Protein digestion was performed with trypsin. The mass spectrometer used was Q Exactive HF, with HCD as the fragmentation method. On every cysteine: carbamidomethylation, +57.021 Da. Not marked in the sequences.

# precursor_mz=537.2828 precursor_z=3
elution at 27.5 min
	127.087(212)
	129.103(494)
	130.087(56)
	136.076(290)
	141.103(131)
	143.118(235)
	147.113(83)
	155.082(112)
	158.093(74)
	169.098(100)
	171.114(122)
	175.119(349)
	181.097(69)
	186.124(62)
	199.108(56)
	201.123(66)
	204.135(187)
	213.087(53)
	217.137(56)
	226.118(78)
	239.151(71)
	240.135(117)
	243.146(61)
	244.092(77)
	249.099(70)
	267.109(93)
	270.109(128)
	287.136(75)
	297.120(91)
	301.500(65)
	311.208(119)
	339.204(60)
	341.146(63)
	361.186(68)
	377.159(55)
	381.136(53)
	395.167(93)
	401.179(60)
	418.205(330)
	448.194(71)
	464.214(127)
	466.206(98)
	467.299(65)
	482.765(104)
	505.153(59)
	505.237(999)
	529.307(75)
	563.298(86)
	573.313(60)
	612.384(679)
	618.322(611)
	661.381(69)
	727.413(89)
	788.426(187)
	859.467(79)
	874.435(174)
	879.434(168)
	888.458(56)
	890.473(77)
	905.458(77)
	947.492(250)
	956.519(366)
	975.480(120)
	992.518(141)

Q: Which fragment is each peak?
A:
- y1 +R, 175.119
- y3 +GE, 361.186
- y3++, 181.097
- y4 +G, 418.205
- y5 +S, 505.237
- y6 +L, 618.322
- y8 +GI, 788.426
- y9 +A, 859.467
- y10 +P, 956.519
- b2 +GP, 155.082
- b3 +D, 270.109
- b9, 879.434
- b10 +I, 992.518
- y1-NH3, 158.093
- y2-NH3, 287.136
- y4-NH3, 401.179
- a2, 127.087
- internal PA-CO, 141.103
- internal GI-CO, 143.118
- internal PA, 169.098
- internal GI, 171.114
- internal LS, 201.123
- internal PD, 213.087
- internal PAG, 226.118
- internal DQ, 244.092
- internal PAGI, 339.204
- internal PDQ, 341.146

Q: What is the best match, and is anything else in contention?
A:
  GPDQQKPAGILSGGER, 99%

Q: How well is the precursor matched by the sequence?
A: With a calculated m/z of 537.2813, the error comes to +2.8 ppm.

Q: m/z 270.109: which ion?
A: The peak at m/z 270.109 comes from b3, that is, the first 3 residues (GPD), charge 1+.

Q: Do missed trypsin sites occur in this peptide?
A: No.

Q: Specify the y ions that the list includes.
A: y1, y3, y4, y5, y6, y8, y9 and y10.